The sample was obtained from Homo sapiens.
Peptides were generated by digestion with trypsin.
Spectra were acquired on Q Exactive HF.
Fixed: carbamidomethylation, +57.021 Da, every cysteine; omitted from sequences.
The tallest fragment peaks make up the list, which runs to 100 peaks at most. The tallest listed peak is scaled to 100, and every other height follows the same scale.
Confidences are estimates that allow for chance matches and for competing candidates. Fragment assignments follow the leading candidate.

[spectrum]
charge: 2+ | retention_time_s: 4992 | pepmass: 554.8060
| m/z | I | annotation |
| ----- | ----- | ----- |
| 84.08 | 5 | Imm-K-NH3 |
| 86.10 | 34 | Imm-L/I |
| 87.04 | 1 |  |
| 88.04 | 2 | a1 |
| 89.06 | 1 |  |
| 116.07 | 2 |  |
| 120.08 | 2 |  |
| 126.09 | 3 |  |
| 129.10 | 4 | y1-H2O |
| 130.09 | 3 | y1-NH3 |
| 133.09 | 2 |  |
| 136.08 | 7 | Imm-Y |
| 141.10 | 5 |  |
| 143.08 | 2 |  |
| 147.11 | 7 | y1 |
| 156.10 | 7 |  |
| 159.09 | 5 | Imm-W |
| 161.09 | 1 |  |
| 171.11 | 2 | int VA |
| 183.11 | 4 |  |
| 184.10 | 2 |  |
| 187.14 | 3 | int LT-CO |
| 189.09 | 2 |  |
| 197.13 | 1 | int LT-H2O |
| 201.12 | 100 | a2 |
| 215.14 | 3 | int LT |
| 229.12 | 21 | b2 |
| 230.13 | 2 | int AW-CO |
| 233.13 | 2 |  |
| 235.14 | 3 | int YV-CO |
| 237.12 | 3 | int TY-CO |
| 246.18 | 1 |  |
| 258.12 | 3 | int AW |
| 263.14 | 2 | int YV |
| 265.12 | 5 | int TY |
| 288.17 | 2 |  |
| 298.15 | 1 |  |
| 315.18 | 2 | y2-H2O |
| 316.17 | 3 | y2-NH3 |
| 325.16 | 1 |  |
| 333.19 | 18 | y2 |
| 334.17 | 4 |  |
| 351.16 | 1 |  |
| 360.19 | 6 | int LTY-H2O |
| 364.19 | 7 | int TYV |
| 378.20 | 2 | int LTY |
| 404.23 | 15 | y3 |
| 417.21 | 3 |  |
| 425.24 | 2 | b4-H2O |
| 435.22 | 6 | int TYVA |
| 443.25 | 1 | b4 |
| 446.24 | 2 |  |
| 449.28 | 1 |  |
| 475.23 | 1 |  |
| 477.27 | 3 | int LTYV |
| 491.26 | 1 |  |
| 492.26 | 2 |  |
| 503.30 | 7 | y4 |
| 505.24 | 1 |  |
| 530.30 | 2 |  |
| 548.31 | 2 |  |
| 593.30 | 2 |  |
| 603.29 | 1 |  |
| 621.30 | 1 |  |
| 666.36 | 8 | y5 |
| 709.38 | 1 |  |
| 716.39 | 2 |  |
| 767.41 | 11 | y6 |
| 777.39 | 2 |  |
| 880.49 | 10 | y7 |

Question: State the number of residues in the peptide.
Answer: The peptide has 9 residues.

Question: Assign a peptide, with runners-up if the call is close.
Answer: DILTYVAWK (prob. 0.99)